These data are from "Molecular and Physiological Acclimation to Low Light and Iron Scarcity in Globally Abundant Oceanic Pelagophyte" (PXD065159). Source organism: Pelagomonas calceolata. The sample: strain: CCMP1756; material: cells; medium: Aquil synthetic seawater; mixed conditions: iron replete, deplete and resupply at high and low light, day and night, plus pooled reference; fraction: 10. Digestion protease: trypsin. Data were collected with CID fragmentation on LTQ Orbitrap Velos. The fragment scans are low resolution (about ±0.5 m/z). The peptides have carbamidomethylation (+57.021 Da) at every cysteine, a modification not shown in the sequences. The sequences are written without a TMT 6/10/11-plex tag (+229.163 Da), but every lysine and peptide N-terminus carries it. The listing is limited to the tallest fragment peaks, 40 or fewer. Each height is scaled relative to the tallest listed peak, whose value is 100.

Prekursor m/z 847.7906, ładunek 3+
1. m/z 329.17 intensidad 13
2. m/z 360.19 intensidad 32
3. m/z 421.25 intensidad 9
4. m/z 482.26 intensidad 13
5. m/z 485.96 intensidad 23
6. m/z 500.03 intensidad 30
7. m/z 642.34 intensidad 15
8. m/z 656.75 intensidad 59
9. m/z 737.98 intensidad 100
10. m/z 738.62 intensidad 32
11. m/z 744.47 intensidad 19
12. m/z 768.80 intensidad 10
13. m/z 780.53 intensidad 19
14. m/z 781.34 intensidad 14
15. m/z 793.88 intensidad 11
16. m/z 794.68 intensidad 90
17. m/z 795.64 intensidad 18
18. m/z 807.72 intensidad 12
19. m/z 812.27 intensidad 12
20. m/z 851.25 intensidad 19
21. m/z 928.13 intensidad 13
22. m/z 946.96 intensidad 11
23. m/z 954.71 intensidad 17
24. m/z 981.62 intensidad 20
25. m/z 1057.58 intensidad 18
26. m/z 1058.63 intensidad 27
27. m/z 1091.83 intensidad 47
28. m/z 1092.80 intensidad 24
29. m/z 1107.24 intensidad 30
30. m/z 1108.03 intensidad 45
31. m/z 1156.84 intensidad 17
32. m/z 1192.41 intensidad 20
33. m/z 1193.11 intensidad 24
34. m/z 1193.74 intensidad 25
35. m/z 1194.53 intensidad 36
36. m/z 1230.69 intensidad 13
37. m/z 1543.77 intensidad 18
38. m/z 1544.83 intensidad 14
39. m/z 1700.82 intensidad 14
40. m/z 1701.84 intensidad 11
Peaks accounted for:
360.19: y(3) +ANR
744.47: y(7)
421.25: y(8)^2 +P
954.71: y(9) +L
1230.69: y(11) +YI
1543.77: y(14) +PSE
1057.58: y(21)^2
1107.24: y(22)^2 +V
329.17: b(1) +V
500.03: b(9)^2
656.75: b(12)^2 +PSE
737.98: b(13)^2 +Y
794.68: b(14)^2 +I
1700.82: b(15) +L
851.25: b(15)^2
928.13: b(17)^2 +PG
1091.83: b(20)^2 +LVD
981.62: b(9)-17
1544.83: y(14) iso1
1701.84: b(15) iso1
Ranking: {"VVGGGGRGEPSEYILPGLVDANR": 0.99}
Modifications: only the fixed ones; Monoisotopic mass: 2540.3550 Da; Share of listed intensity explained: 59%; Backbone bonds with an ion: 10 of 22; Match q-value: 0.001; Protein's organism: Pelagomonas calceolata; Observed mass: 2540.350 Da; Order taken from the database: G3-E9, P10-E12, L18-D20, A21-R23